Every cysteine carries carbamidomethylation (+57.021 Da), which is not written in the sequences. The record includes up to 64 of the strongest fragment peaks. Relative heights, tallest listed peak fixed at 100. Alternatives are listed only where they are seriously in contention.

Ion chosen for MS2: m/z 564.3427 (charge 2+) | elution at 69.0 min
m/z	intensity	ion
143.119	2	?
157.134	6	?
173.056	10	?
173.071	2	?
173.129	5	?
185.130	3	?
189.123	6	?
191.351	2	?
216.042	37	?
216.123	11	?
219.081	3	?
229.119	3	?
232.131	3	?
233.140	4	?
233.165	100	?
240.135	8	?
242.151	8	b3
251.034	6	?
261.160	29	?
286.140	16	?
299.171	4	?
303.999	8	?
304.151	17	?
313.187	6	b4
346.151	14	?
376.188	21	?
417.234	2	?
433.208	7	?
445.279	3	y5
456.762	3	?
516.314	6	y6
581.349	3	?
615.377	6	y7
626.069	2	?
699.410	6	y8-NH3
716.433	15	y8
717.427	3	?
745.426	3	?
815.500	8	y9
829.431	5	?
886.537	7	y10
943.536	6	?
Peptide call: AGIAVTVAGLAGK
Confidence: firm
Molecular formula: C50H90N14O15; Calculated monoisotopic mass: 1126.6710 Da; Precursor mass error: -0.1 ppm; Explained intensity: 15%; Bonds covered: 6 of 12; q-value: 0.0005; Protein's organism: Danio rerio

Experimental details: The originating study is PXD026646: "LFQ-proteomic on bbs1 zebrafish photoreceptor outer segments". Organism of origin: Danio rerio. Sample details: material: photoreceptor outer segments (retina); genotype: wild type sibling; time: adult, 5 months; extract: sucrose gradient enriched outer segments. Proteins were digested with trypsin. Instrument: Q Exactive HF (fragmentation by HCD).